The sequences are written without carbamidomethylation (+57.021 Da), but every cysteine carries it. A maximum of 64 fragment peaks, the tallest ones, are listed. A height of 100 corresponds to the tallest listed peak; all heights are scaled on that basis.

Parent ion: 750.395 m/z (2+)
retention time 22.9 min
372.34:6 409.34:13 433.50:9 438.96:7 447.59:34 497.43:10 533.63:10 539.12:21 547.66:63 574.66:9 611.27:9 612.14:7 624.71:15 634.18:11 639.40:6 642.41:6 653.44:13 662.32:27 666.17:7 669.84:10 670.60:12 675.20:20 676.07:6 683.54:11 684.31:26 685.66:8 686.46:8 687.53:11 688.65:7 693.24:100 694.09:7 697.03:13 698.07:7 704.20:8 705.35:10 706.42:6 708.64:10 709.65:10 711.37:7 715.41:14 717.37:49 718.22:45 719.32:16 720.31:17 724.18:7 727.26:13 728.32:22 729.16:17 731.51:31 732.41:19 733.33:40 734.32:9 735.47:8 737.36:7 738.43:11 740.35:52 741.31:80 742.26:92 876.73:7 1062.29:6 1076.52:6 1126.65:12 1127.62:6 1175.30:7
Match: RLIRGPAEAEATTD
Est. probability: 90%
Modifications: none
Elemental formula: C62H106N20O23
Intensity explained: 33%
Cleavages seen: 3 of 13
Taxon: Mus musculus
Assignments: 693.24 is b6, 447.59 is b8++ +AE, 547.66 is b10++ +AE, 1076.52 is b10-NH3, 741.31 is precursor-H2O++, 742.26 is precursor-NH3++, 694.09 is b6 M+1

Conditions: Taxonomy: Mus musculus. Experimental condition: run type: fraction series; material: bone marrow-derived macrophage conditioned medium; medium: serum-free medium; time: 24 hours culture; extract: SDS-PAGE gel slices, in-gel trypsin digest. Protein cleavage by trypsin. MS used: LTQ Orbitrap. Fragment m/z values are accurate only to about 0.5.